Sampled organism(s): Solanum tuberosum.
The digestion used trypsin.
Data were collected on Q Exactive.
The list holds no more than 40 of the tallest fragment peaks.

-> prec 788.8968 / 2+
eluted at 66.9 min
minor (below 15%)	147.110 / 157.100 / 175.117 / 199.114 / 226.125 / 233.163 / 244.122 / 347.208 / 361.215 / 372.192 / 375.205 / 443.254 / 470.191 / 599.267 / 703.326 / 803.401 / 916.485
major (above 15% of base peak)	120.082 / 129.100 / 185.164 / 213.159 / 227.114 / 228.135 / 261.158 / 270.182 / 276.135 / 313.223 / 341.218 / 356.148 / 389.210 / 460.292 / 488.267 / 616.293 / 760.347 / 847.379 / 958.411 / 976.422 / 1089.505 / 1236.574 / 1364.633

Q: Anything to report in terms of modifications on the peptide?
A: No, nothing to report.

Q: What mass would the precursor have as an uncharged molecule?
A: The expression (m/z − 1.00728) × 2 evaluates to 1575.779 Da.

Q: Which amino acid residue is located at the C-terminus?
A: Lysine, i.e. K.

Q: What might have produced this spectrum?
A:
* IVGAFLESGSPEENK (99%)

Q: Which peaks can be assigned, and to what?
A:
185.164: a2
616.293: y5
270.182: b3
847.379: y8
120.082: imm(F)
976.422: y9
213.159: b2
276.135: internal GAF
1089.505: y10
261.158: y2
760.347: y7
1364.633: y13
1236.574: y11
228.135: internal VGA
313.223: a4
341.218: b4
958.411: y9-H2O
599.267: y5-NH3
703.326: y6
372.192: y3-H2O
470.191: internal PEEN
375.205: internal VGAF

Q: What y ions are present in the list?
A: y2, y5, y6, y7, y8, y9, y10, y11 and y13.

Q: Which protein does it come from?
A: monodehydroascorbate reductase (NADH) (LOC102586212, M0ZSA3), residues 391 to 405 (shared; other genes: 1).

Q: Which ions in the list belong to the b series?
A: b2, b3 and b4.

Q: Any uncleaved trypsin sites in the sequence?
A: Zero.